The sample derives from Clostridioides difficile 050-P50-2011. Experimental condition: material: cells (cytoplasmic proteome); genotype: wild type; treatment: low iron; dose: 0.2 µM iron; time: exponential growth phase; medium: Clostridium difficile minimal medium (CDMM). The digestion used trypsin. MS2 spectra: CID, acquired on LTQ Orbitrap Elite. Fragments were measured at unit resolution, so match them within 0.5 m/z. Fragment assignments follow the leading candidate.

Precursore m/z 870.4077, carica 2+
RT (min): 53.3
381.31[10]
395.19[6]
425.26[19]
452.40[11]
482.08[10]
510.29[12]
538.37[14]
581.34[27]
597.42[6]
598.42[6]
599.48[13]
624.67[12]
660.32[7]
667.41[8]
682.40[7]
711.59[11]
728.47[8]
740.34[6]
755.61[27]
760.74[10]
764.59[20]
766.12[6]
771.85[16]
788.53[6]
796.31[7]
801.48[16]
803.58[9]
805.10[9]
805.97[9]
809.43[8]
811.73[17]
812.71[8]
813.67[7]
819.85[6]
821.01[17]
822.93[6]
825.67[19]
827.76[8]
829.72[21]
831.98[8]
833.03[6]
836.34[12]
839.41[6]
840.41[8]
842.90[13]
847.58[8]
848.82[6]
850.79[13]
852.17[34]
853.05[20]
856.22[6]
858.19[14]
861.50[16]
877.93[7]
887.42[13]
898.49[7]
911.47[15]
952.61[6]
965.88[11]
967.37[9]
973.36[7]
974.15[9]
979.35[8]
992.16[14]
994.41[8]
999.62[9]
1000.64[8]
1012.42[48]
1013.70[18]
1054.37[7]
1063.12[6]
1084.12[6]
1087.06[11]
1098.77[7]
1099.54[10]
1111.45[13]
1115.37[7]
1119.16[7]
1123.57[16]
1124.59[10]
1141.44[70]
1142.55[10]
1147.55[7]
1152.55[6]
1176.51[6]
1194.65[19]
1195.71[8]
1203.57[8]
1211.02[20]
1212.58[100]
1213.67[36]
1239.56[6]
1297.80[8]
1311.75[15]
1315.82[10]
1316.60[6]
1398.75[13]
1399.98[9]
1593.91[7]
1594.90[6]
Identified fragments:
m/z 425.26: y3
m/z 538.37: y4
m/z 667.41: y5
m/z 796.31: y6
m/z 911.47: y7
m/z 1012.42: y8
m/z 1141.44: y9
m/z 1212.58: y10
m/z 1311.75: y11
m/z 1398.75: y12
m/z 764.59: y13++
m/z 599.48: b6
m/z 728.47: b7
m/z 1315.82: b12
m/z 1593.91: b14
m/z 994.41: y8-H2O
m/z 1123.57: y9-H2O
m/z 1194.65: y10-H2O
m/z 510.29: b5-H2O
m/z 581.34: b6-H2O
m/z 1297.80: b12-H2O
m/z 861.50: precursor-H2O++
m/z 1124.59: y9-H2O isotope
m/z 1142.55: y9 isotope
m/z 1195.71: y10-H2O isotope
m/z 1213.67: y10 isotope
m/z 1594.90: b14 isotope
Sequences that fit: {"LVESVAETDEELMM[+15.9949]K": "weak", "LVESVAETDEELM[+15.9949]MK": "weak"}
Positional isomers that this scan does not fully resolve.
From protein: Elongation factor G (fusA, Q18CF4); Residues: 214-228; Neutral mass: 1738.801 Da